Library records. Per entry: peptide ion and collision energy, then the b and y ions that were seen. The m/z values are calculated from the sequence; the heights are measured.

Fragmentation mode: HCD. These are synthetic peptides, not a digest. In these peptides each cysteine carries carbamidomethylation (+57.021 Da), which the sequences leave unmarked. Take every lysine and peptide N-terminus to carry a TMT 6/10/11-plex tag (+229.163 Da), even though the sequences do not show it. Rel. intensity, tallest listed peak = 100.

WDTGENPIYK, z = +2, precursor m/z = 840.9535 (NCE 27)
(376.276 68.99) y1; (416.250 42.99) b1;
(531.276 100.00) b2; (539.339 64.01) y2;
(632.324 24.00) b3; (633.332 5.00) y9^2+;
(652.423 6.00) y3; (689.346 10.00) b4;
(749.476 81.98) y4; (818.388 50.00) b5;
(863.519 39.99) y5; (932.431 54.98) b6;
(1029.484 6.00) b7; (1049.583 14.00) y7;
(1142.568 23.00) b8; (1150.631 34.01) y8;
(1265.657 17.00) y9; (1305.631 13.00) b9

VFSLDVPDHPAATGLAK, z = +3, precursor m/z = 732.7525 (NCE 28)
(329.239 7.00) b1; (376.276 13.00) y1;
(447.313 21.00) y2; (476.307 3.00) b2;
(479.300 49.00) y8^2+; (547.830 20.00) y9^2+;
(560.397 9.00) y3; (563.339 2.00) b3;
(617.418 28.00) y4; (620.332 60.99) b9^2+;
(653.869 29.00) y11^2+; (668.859 7.00) b10^2+;
(676.423 3.00) b4; (703.404 100.00) y12^2+;
(704.377 37.01) b11^2+; (718.466 28.00) y5;
(739.896 32.01) b12^2+; (760.917 1.00) y13^2+;
(789.503 18.99) y6; (790.420 13.00) b13^2+;
(791.450 68.02) b5; (818.930 7.00) b14^2+;
(860.540 12.00) y7; (860.975 2.00) y15^2+;
(875.472 10.00) b15^2+; (890.518 28.00) b6;
(910.991 4.00) b16^2+; (934.509 6.00) y16^2+;
(957.593 52.00) y8; (1102.598 21.00) b8;
(1239.657 14.00) b9; (1306.732 2.00) y11

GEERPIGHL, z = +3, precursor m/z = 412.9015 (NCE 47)
(132.102 24.00) y1; (269.161 23.00) y2;
(287.192 50.98) b1; (326.182 11.00) y3;
(351.193 54.98) b4^2+; (399.719 21.00) b5^2+;
(416.234 100.00) b2; (439.266 3.00) y4;
(456.261 9.00) b6^2+; (484.772 7.00) b7^2+;
(536.319 2.00) y5; (545.277 58.01) b3;
(553.301 7.00) b8^2+; (701.378 2.00) b4;
(798.431 3.00) b5

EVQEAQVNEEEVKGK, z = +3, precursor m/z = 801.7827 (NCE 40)
(359.213 100.00) b1; (376.276 18.01) y1;
(395.781 8.00) y3^2+; (433.297 52.00) y2;
(445.315 16.00) y4^2+; (458.281 54.00) b2;
(509.837 9.00) y5^2+; (574.358 10.00) y6^2+;
(586.340 60.01) b3; (638.879 5.00) y7^2+;
(695.901 8.00) y8^2+; (715.382 77.98) b4;
(786.419 56.98) b5; (790.555 24.00) y3;
(809.464 3.00) y10^2+; (844.983 5.00) y11^2+;
(889.624 12.00) y4; (909.504 3.00) y12^2+;
(914.478 54.00) b6; (973.533 3.00) y13^2+;
(986.025 3.00) b13^2+; (1013.547 16.00) b7;
(1014.536 7.00) b14^2+; (1018.666 9.00) y5;
(1023.068 1.00) y14^2+; (1127.589 8.00) b8;
(1147.709 9.00) y6; (1256.632 5.00) b9;
(1276.751 4.00) y7; (1385.675 4.00) b10;
(1390.794 10.00) y8; (1489.863 4.00) y9;
(1514.717 5.00) b11; (1613.786 2.00) b12;
(1617.921 1.00) y10; (1688.958 1.00) y11

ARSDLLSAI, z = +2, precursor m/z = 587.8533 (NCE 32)
(132.102 19.74) y1; (203.139 23.68) y2;
(290.171 7.89) y3; (330.187 84.23) b4^2+;
(386.729 21.06) b5^2+; (443.271 42.11) b6^2+;
(457.308 1.32) b2; (486.787 81.59) b7^2+;
(516.339 1.32) y5; (522.306 100.00) b8^2+;
(659.367 9.21) b4; (772.451 6.58) b5;
(885.536 15.78) b6; (972.568 9.21) b7;
(1043.605 6.58) b8

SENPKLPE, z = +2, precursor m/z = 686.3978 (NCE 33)
(245.113 11.00) y2; (317.202 6.00) b1;
(358.197 2.00) y3; (446.245 14.00) b2;
(507.803 28.00) b5^2+; (560.288 17.00) b3;
(564.345 100.00) b6^2+; (612.871 4.00) b7^2+;
(657.341 1.00) b4; (715.455 1.00) y4;
(812.508 13.00) y5; (926.551 6.00) y6;
(1014.598 2.00) b5; (1055.593 2.00) y7;
(1127.682 4.00) b6

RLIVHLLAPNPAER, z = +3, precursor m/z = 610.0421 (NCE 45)
(175.119 87.99) y1; (193.639 10.00) b1^2+;
(236.629 1.00) y4^2+; (250.181 8.00) b2^2+;
(304.162 4.00) y2; (306.723 13.00) b3^2+;
(356.258 14.00) b4^2+; (375.199 3.00) y3;
(386.271 20.00) b1; (424.787 100.00) b5^2+;
(472.251 32.01) y4; (481.329 22.00) b6^2+;
(499.355 12.00) b2; (537.871 6.00) b7^2+;
(573.390 5.00) b8^2+; (586.294 11.00) y5;
(612.439 26.00) b3; (683.347 46.00) y6;
(711.508 45.00) b4; (754.384 29.00) y7;
(827.504 2.00) b13^2+; (848.567 18.01) b5;
(867.468 31.01) y8; (961.651 3.00) b6;
(980.552 15.00) y9; (1074.735 2.00) b7

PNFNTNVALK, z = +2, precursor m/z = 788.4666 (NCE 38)
(327.223 2.00) b1; (376.276 100.00) y1;
(441.266 39.99) b2; (489.360 41.99) y2;
(588.334 21.00) b3; (659.465 17.00) y4;
(702.377 27.00) b4; (773.508 15.00) y5;
(803.425 17.00) b5; (874.556 14.00) y6;
(917.468 37.99) b6; (1016.536 27.00) b7;
(1087.573 23.00) b8; (1135.667 6.00) y8;
(1200.657 11.00) b9; (1249.710 3.00) y9

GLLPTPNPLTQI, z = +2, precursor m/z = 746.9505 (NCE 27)
(260.160 20.00) y2; (361.208 27.00) y3;
(400.276 7.00) b2; (513.360 40.99) b3;
(571.345 37.01) y5; (610.413 1.00) b4;
(711.460 58.98) b5; (782.441 10.00) y7;
(922.556 100.00) b7; (980.541 7.00) y9;
(1019.609 1.00) b8; (1093.625 1.00) y10;
(1132.693 32.01) b9; (1233.740 23.00) b10

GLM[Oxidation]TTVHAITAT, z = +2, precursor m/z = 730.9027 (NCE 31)
(400.276 1.00) b2; (405.234 3.00) y4;
(476.271 1.00) y5; (493.271 100.00) b7^2+;
(528.789 87.01) b8^2+; (547.311 1.00) b3;
(585.331 23.00) b9^2+; (613.330 4.00) y6;
(635.855 8.00) b10^2+; (648.359 3.00) b4;
(671.374 6.00) b11^2+; (749.406 14.00) b5;
(848.475 48.00) b6; (985.534 7.00) b7;
(1056.571 2.00) b8

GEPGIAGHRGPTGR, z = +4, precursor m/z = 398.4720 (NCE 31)
(175.119 10.00) y1; (232.140 1.00) y2;
(260.812 5.00) y7^3+; (279.819 5.00) y8^3+;
(287.192 3.00) b1; (303.499 7.00) y9^3+;
(322.185 3.00) y6^2+; (390.715 7.00) y7^2+;
(392.551 2.00) y12^3+; (416.234 37.99) b2;
(419.226 37.99) y8^2+; (420.233 4.00) b11^3+;
(430.241 1.00) y4; (454.744 100.00) y9^2+;
(487.262 11.00) y5; (511.286 13.00) y10^2+;
(513.287 4.00) b3; (539.797 17.00) y11^2+;
(570.308 74.02) b4; (588.323 3.00) y12^2+;
(683.393 7.00) b5

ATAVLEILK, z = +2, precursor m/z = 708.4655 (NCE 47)
(301.207 52.00) b1; (376.276 58.01) y1;
(402.255 64.99) b2; (473.292 100.00) b3;
(489.360 31.01) y2; (572.361 73.00) b4;
(602.444 13.00) y3; (685.445 35.01) b5;
(731.486 8.00) y4; (814.487 38.99) b6;
(844.570 6.00) y5; (927.571 4.00) b7;
(943.639 2.00) y6